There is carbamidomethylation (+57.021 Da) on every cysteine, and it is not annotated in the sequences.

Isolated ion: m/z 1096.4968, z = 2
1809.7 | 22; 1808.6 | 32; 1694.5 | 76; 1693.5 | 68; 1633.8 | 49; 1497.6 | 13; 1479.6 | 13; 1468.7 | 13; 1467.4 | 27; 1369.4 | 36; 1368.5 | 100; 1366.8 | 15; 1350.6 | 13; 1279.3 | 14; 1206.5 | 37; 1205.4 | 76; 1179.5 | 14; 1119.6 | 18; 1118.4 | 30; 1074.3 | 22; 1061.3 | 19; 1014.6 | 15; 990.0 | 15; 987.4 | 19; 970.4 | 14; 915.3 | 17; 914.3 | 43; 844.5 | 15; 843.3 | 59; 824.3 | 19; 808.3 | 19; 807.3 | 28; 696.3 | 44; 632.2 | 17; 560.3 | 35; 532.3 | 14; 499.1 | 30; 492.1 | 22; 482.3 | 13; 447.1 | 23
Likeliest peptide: NVGIDPEVYSGFAFGM(ox)GMER, 0.80 / NVGIDPEVYSGFAFGMGM(ox)ER, 0.20
Protein's organism: Escherichia coli
Observed mass: 2190.979 Da
Ions assigned for the first candidate:
1809.7 | 22 y16 M+1; 1808.6 | 32 y16; 1694.5 | 76 y15 M+1; 1693.5 | 68 y15; 1633.8 | 49 unassigned; 1497.6 | 13 unassigned; 1479.6 | 13 b14-NH3; 1468.7 | 13 unassigned; 1467.4 | 27 y13; 1369.4 | 36 y12 M+1; 1368.5 | 100 y12; 1366.8 | 15 unassigned; 1350.6 | 13 unassigned; 1279.3 | 14 unassigned; 1206.5 | 37 y11 M+1; 1205.4 | 76 y11; 1179.5 | 14 unassigned; 1119.6 | 18 unassigned; 1118.4 | 30 y10; 1074.3 | 22 b10; 1061.3 | 19 y9; 1014.6 | 15 unassigned; 990.0 | 15 y18++; 987.4 | 19 b9; 970.4 | 14 b9-NH3; 915.3 | 17 y8 M+1; 914.3 | 43 y8; 844.5 | 15 unassigned; 843.3 | 59 y7; 824.3 | 19 b8; 808.3 | 19 b8-NH3 M+1; 807.3 | 28 b8-NH3; 696.3 | 44 y6; 632.2 | 17 unassigned; 560.3 | 35 unassigned; 532.3 | 14 unassigned; 499.1 | 30 b5; 492.1 | 22 y4; 482.3 | 13 b5-NH3; 447.1 | 23 unassigned

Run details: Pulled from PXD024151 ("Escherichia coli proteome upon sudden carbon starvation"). The origin of the sample is Escherichia coli. Sample details: material: cells. Protease used: trypsin. Note that the data were acquired on LTQ Orbitrap Elite with CID fragmentation. Fragment tolerance: 0.5 m/z.